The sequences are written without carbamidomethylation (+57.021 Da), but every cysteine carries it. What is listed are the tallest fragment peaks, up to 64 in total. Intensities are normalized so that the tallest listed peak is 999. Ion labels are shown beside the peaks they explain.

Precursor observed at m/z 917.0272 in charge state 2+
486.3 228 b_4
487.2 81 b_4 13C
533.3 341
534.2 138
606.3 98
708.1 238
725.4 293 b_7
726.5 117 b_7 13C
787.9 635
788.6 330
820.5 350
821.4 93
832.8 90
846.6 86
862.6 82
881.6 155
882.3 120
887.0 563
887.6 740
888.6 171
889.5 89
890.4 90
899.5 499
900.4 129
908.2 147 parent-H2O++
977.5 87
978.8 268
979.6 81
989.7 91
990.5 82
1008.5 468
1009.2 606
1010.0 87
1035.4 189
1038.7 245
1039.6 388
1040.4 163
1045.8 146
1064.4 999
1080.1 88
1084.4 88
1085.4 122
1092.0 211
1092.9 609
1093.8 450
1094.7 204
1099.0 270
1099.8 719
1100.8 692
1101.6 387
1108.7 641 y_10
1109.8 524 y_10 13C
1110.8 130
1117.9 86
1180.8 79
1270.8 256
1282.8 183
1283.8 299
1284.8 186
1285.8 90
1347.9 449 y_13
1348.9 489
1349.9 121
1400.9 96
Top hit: KLEDPAAPPAVTLELLR - weak
Neutral mass: 1832.040 Da

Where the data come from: The sample analysed here came from Chlamydomonas reinhardtii. Digest: trypsin. Low-resolution MS/MS; allow 0.5 m/z on fragment masses.